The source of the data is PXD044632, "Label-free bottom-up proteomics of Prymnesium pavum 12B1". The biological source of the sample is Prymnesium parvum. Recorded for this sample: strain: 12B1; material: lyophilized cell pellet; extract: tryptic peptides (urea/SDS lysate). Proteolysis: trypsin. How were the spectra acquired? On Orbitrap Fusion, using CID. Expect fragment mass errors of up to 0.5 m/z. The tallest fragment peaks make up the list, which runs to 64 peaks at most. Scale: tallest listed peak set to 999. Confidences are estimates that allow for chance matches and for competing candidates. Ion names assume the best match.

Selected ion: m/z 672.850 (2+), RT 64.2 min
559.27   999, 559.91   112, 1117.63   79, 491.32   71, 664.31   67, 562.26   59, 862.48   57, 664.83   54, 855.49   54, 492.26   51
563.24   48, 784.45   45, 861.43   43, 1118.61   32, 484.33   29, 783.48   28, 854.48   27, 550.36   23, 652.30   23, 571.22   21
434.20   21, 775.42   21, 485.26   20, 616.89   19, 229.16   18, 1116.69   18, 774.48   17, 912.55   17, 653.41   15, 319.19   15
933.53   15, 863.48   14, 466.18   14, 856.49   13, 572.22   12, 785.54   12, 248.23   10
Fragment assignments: b2 = 229.16, y2 = 248.23, y3 = 319.19, y4 = 434.20, b5 = 484.33, y5 = 491.32, y12^2 = 559.27, y6 = 562.26, b6 = 571.22, b7-H2O = 652.30, b8 = 783.48, b9 = 854.48, y9 = 861.43
Suggested sequence: IDPSASVLAGDATK
How sure: 99%
Share of listed intensity explained: 62% | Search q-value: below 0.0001